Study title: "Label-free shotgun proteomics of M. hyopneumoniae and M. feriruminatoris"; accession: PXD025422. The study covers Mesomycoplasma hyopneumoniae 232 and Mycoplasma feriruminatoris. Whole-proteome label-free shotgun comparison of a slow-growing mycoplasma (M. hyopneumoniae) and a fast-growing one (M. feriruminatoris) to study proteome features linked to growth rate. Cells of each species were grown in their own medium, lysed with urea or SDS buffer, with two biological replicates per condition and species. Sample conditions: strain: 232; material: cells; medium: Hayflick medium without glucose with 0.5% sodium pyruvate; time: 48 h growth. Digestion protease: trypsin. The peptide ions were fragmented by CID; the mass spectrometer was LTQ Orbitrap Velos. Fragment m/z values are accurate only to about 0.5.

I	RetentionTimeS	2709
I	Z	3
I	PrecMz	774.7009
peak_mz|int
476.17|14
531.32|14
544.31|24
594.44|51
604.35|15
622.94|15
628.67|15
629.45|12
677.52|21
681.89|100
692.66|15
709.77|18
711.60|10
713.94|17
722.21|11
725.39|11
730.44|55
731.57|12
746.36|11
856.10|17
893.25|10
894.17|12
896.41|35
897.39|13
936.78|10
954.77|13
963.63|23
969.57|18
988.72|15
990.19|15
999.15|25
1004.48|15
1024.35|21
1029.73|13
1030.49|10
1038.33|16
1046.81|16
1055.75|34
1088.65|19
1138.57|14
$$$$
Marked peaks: 476.17 (y4+), 604.35 (y5+), 896.41 (y7+), 1138.57 (y9+), 677.52 (y11++), 856.10 (y15++), 963.63 (y17++), 999.15 (y18++), 1055.75 (y19++), 969.57 (b10+), 713.94 (b14++), 988.72 (b18++), 1088.65 (b20++), 594.44 (b6-H2O+), 1024.35 (y8+ or b19++), 897.39 (y7+ isotope)
Proposed sequence: VILASQNGGESQNQEYQEAEK [99%]
Mods: none
Calculated monoisotopic mass: 2321.0771 Da
Error: +1.6 ppm
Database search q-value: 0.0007
Order not shown by the fragments: V1-I2, S5-Q6, N7-E10, S11-Q12, N13-Q14, E15-Y16, A19-E20